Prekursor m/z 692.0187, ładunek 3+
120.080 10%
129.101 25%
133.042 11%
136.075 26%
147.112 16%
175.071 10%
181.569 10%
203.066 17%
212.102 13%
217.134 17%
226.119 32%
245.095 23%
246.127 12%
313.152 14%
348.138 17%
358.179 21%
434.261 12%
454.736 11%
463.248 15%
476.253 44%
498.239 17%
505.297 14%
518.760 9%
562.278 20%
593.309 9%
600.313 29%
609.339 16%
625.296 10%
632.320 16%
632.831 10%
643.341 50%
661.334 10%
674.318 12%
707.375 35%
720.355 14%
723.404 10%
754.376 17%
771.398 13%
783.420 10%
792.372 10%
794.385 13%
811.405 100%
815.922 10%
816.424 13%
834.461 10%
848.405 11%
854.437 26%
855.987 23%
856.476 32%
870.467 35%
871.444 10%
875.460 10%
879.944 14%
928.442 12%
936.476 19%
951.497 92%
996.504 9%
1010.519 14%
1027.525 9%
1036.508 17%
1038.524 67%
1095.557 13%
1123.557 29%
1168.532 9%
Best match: SDLQRPNPQSPFCVASSLK
Match probability: 99%
Mods: none | Monoisotopic mass: 2073.0313 Da | Precursor error: +1.4 ppm | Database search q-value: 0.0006 | From protein: Mucin-13 (MUC13, Q9H3R2) | Position in protein: 348-366 | Species: Homo sapiens | Measured neutral mass: 2073.034 Da
Labelled peaks: immonium F 120.080, y1-H2O 129.101, y1 147.112, a2 175.071, b2 203.066, PN internal 212.102, PQ internal 226.119, PQS internal 313.152, PFC internal 348.138, y4 434.261, b8^2 454.736, y9^2 476.253, y5 505.297, b9^2 518.760, b10^2 562.278, b5 600.313, y12^2 632.320, y7 707.375, b7-NH3 794.385, b7 811.405, y15^2 815.922, y15^2 iso1 816.424, y8 854.437, y16-NH3^2 871.444, y16^2 879.944, y17^2 936.476, y9 951.497, b9 1036.508, y10 1038.524, a10 1095.557, b10 1123.557

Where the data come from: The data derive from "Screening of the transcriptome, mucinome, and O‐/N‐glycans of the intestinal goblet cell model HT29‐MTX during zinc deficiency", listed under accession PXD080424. Taxonomy: Homo sapiens. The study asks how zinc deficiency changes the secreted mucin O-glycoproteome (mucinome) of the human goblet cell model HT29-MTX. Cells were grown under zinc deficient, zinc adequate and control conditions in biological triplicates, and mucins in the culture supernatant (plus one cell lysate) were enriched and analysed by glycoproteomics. Proteolysis was carried out with trypsin. These are HCD spectra acquired on Orbitrap Eclipse.